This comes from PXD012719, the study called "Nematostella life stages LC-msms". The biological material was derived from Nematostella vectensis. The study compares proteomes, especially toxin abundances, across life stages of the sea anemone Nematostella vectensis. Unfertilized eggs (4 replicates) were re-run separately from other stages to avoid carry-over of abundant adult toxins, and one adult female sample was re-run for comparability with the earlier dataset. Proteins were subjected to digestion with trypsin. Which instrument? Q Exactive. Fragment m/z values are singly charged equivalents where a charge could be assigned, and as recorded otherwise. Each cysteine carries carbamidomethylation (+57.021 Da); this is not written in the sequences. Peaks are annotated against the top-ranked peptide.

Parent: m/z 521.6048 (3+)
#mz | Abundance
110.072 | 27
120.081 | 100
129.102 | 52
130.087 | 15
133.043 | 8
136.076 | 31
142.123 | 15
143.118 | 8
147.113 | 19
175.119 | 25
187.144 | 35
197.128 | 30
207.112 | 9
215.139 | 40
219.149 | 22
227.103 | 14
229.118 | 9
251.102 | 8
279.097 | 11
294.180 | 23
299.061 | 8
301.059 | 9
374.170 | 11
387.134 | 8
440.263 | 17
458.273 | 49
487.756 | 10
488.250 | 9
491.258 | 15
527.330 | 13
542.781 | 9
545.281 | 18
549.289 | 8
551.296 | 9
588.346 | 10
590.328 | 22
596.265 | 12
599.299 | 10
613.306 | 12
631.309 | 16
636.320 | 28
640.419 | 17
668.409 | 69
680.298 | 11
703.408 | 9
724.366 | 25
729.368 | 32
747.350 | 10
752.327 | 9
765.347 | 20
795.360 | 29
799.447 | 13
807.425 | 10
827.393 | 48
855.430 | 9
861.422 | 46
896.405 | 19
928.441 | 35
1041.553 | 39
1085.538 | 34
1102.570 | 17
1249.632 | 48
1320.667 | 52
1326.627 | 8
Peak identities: 175.119 = y(1) +R, 596.265 = y(4) +EYE, 724.366 = y(5) +K, 861.422 = y(6) +H, 487.756 = y(7)++ +I, 1102.570 = y(8) +Q, 1249.632 = y(9) +F, 1320.667 = y(10) +A, 1085.538 = y(8)-NH3, 542.781 = y(8)-H2O++, 215.139 = a(2), 110.072 = imm. H, 120.081 = imm. F, 136.076 = imm. Y
Match: ELAFQIHKEYER
Confidence in the match: near certain, 99%
Calculated monoisotopic mass: 1561.7889 Da
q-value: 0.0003
Protein match: RNA helicase (NEMVEDRAFT_v1g236766, A7RYW1)
Residues: 126-137
Species: Nematostella vectensis
Stretches of unproven order: E1-L2, E9-E11